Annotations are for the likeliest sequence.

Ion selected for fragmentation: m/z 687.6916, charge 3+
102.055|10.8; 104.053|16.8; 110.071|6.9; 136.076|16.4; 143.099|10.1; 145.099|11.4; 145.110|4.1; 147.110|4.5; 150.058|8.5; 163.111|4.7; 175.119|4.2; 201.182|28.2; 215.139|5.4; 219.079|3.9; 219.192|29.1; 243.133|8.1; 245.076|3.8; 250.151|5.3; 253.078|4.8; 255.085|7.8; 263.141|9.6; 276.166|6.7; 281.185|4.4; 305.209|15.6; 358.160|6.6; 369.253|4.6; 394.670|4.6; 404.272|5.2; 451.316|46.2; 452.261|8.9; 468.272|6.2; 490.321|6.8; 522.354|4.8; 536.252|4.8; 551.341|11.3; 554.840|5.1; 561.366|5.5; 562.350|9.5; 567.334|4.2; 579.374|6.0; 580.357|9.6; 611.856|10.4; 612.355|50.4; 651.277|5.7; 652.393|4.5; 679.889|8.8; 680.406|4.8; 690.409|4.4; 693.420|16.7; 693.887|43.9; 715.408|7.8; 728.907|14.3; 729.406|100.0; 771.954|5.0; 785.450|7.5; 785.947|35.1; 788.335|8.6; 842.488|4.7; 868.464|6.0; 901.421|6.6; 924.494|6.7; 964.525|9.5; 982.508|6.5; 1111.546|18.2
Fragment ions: 175.119 [y1], 276.166 [y2], 536.252 [y4], 651.277 [y5], 788.335 [y6], 394.670 [y6^2], 901.421 [y7], 561.366 [b2], 281.185 [b2^2], 690.409 [b3], 102.055 [immonium E], 104.053 [immonium M], 110.071 [immonium H]
Matches:
1. K[iTRAQ8plex]QELEDILHDMETR, 90%
Modified residues: an iTRAQ 8-plex tag on K1
Formula: C80[13C]7H145N24[15N]O30S
Calculated monoisotopic mass: 2060.0515 Da
Precursor mass error: +0.7 ppm
Explained intensity: 12%
Bond coverage: 8 of 13
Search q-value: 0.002
Observed mass: 2060.053 Da

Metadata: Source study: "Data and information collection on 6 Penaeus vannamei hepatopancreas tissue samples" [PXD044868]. organism=Penaeus vannamei. Sample details: material: hepatopancreas; treatment: white spot syndrome virus infection; time: 12 h post infection. Digested with trypsin. Spectrometer: Q Exactive HF.